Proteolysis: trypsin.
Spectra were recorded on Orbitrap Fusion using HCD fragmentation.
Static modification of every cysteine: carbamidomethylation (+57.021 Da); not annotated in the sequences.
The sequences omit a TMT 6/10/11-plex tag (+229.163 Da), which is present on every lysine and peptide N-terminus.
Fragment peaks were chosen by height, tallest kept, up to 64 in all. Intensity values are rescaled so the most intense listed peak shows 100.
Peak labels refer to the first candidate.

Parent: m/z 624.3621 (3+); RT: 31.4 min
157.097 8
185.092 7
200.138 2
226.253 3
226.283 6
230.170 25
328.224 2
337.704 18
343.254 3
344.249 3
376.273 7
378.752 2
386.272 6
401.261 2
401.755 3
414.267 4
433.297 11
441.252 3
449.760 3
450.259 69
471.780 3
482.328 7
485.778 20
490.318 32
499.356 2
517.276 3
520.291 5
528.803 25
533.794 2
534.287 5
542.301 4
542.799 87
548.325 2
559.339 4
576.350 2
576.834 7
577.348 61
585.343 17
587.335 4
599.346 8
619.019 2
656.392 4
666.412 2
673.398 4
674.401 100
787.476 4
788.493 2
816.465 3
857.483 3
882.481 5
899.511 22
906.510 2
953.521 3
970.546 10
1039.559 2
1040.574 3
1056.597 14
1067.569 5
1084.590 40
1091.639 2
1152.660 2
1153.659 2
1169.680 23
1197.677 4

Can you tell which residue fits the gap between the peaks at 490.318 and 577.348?
The two peaks differ by 87.030; this matches serine (S), residue mass 87.032.

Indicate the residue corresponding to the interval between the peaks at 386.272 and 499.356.
A gap of 113.084 fits leucine or isoleucine (L/I), residue mass 113.084.

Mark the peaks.
y1+ at 376.27 | y2+ at 433.30 | y3+ at 490.32 | y4+ at 577.35 | y5+ at 674.40 | y5++ at 337.70 | b1+ at 386.27 | b2+ at 499.36 | b6+ at 899.51 | b6++ at 450.26 | b7+ at 970.55 | b7++ at 485.78 | b8+ at 1084.59 | b8++ at 542.80 | b9+ at 1197.68 | b9++ at 599.35 | y4-H2O+ at 559.34 | y5-H2O+ at 656.39 | b2-NH3+ at 482.33 | b4-NH3+ at 666.41 | b6-NH3+ at 882.48 | b6-H2O++ at 441.25 | b7-NH3+ at 953.52 | b8-NH3+ at 1067.57 | b8-H2O++ at 533.79 | b8-NH3++ at 534.29 | a8+ at 1056.60 | a9+ at 1169.68 | internal PS-CO at 157.10 | internal PS at 185.09 | intact tag at 230.17

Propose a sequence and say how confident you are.
1) RIPSTDANLPSGGK (0.99)